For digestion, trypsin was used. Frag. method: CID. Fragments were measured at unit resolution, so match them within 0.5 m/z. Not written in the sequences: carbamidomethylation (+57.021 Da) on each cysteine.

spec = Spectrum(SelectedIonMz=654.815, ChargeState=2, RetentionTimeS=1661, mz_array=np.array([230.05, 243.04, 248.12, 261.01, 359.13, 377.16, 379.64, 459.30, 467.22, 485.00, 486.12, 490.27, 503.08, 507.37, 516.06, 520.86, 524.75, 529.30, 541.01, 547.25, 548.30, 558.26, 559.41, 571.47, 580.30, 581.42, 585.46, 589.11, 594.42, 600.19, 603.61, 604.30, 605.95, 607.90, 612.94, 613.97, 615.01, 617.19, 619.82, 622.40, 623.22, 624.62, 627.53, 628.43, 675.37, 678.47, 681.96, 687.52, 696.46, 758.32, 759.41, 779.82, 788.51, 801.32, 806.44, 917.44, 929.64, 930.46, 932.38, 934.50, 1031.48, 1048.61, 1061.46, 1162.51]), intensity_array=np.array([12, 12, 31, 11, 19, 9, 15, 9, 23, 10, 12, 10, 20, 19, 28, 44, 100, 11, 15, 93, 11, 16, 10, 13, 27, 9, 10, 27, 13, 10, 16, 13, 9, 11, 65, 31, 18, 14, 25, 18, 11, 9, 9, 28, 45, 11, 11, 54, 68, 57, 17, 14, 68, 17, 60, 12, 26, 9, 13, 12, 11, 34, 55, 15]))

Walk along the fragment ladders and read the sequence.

The precursor at m/z 654.815, charge 2+, has a neutral mass of 1307.615 Da.

Beginning at water plus a proton (19.018), read the y ions from the C-terminus:
y2 248.12: +229.10 = a gap, perhaps D + N, or K/Q + T
y3 377.16: +129.04 = E
y4 490.27: +113.11 = L/I
y5 547.25: +56.98 = G
y6 675.37: +128.12 = K/Q
y7 806.44: +131.07 = M
y8 934.50: +128.06 = K/Q
y9 1048.61: +114.11 = N
Interval from the last y ion to the full peptide (MH+): 260.01 = a gap, perhaps E + M, or F + L/I, or L/I + M(+15.99), or P + Y

From a start of one proton (1.007), the b ions read from the N-terminal end:
b2 261.01: +260.00 = a gap, perhaps E + M, or F + L/I, or L/I + M(+15.99), or P + Y
b4 503.08: +242.07 = a gap, perhaps E + L/I, or K/Q + N
b? 932.38: +429.30 = residues left unassigned
b? 1061.46: +129.08 = E
b? 1162.51: +101.05 = T
What remains between the final b ion and the whole peptide (MH+, less water)? 128.10 = K/Q

Partial sequence: <260.00>N(K/Q)M(K/Q)GLET(K/Q). I and L are not distinguished.

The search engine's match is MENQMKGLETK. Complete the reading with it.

- ME: calculated 260.083, observed 260.00
Total: 1307.621 Da calculated, 1307.615 Da from the precursor.

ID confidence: 0.99
Ions assigned: {"y9^2+": 524.75, "y5": 547.25, "y7": 806.44, "b9": 1061.46, "y6": 675.37, "y9": 1048.61, "y2": 248.12, "b4": 503.08, "y3-18": 359.13, "b7-18": 801.32, "b10": 1162.51, "b5-17": 617.19, "b8": 932.38, "y8": 934.50, "b4-17": 486.12, "b2-18": 243.04, "y8-17": 917.44, "y5 isotope": 548.30, "y9-17": 1031.48, "b2": 261.01, "y5-18": 529.30, "y4": 490.27, "y3": 377.16}